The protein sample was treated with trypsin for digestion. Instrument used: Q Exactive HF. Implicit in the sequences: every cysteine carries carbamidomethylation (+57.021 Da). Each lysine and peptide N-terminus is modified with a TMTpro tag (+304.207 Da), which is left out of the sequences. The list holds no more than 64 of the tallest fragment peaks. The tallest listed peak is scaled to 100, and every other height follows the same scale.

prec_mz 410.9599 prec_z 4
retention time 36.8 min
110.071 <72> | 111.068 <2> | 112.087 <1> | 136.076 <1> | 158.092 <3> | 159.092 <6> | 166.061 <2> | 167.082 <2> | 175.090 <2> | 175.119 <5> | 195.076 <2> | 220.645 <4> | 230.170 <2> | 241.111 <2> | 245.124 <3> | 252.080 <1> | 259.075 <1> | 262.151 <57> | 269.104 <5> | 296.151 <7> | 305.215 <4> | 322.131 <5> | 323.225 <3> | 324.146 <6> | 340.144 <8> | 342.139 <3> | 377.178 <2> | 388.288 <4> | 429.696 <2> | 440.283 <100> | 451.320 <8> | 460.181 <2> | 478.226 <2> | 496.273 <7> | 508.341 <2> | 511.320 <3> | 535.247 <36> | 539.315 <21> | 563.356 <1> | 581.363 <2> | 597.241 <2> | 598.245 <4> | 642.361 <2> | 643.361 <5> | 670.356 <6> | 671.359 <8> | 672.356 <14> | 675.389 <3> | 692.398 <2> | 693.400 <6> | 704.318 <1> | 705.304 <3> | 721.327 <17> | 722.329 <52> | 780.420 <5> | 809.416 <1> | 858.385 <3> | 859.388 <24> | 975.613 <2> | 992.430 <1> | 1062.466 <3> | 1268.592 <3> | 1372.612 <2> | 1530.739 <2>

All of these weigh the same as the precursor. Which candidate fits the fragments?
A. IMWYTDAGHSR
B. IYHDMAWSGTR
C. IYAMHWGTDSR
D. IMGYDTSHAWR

Option C, IYAMHWGTDSR. Matching the b and y ions to the spectrum gives 2 for A, 2 for B, 9 for C and 1 for D.

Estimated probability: 0.99
Labelled peaks: H immonium = 110.071; y2+ = 262.151; y5+ = 535.247; y6+ = 721.327; internal AMH = 340.144; W immonium = 159.092; y1+ = 175.119; whole tag = 305.215; y1-NH3+ = 158.092; y2-NH3+ = 245.124; y7+ = 858.385; y4+ = 478.226; y3+ = 377.178; y7++ = 429.696; b2+ = 581.363; internal WGTD = 460.181; R-NH3 immonium = 112.087; Y immonium = 136.076; b2-H2O+ = 563.356